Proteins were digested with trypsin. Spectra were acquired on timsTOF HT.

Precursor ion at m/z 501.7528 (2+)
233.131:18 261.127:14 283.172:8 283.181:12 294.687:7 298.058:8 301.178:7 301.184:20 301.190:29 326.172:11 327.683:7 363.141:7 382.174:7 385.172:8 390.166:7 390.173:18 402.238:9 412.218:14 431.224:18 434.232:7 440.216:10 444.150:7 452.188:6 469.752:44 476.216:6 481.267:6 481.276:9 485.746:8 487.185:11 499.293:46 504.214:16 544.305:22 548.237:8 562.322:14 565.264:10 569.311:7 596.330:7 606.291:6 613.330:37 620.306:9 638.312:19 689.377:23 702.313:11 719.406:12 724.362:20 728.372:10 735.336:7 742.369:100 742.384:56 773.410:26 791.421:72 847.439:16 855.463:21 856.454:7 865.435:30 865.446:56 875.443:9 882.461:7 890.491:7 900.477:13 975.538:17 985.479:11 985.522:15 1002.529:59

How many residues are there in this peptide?
It contains 9 residues.

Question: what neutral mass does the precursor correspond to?
Using (m/z − 1.00728) × 2, the mass is 1001.491 Da.

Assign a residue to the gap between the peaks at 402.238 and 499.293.
The residue matching the gap of 97.055 is proline (P), residue mass 97.053.

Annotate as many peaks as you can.
y3 +PGK (301.184); y4 +T (402.238); y5 +P (499.293); y6 +N (613.330); y7 +E (742.369); y8 +I (855.463); b2 +M(ox)I (261.127); b3 +E (390.166); b4 +N (504.214); b6 +PT (702.313); y5-H2O (481.276); y7-H2O (724.362); b3-CH4SO (326.172); b4-CH4SO (440.216); b4-NH3 (487.185); b6-CH4SO (638.312); a2 (233.131); a4 (476.216); precursor-CH4SO++ (469.752)

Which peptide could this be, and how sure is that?
M(ox)IENPTPGK
Assignment confidence: 99%

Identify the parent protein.
Thiol-activated cytolysin (D1632_04090, A0A3M7LEM4), residues 138 to 146.

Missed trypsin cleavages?
No missed sites.

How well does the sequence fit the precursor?
Using the theoretical m/z of 501.7499, one obtains an error of +5.8 ppm.

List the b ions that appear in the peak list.
b2, b3, b4 and b6.